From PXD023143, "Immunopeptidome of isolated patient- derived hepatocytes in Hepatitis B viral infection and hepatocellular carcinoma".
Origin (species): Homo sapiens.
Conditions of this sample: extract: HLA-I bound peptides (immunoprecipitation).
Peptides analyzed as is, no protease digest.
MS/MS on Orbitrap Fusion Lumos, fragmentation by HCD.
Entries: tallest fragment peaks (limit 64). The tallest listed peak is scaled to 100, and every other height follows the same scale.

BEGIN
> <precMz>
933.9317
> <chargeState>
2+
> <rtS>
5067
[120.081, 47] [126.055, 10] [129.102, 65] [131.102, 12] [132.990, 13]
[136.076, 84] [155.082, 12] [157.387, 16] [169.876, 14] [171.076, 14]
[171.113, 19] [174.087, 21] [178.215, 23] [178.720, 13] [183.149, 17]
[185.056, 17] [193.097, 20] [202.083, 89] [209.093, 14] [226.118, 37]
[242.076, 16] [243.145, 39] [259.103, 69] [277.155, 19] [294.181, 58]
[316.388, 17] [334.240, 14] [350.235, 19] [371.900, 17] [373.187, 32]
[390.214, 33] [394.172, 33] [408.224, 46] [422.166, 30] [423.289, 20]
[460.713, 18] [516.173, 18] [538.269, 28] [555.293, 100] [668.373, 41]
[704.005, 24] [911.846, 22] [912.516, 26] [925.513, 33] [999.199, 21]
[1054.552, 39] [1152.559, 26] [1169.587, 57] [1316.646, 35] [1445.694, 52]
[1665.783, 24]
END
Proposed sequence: NSGYEFDEGSIIFNKF
Confidence in the match: very high, 99%
Precursor mass error: +0.9 ppm | Intensity explained: 65% | Bond coverage: 11 of 15 | Precursor neutral mass: 1865.849 Da | Residues the ladder does not order: N1-S2, G9-I11, K15-F16
Ion assignments: 294.18: y2+ | 408.22: y3+ | 555.29: y4+ | 668.37: y5+ | 925.51: y8+ | 1054.55: y9+ | 1169.59: y10+ | 1316.65: y11+ | 1445.69: y12+ | 1665.78: y14+ | 202.08: b2+ | 259.10: b3+ | 422.17: b4+ | 277.16: y2-NH3+ | 390.21: y3-H2O+ | 538.27: y4-NH3+ | 1152.56: y10-NH3+ | 185.06: b2-NH3+ | 242.08: b3-NH3+ | 174.09: a2+ | 394.17: a4+ | 243.15: int NK | 120.08: imm F | 136.08: imm Y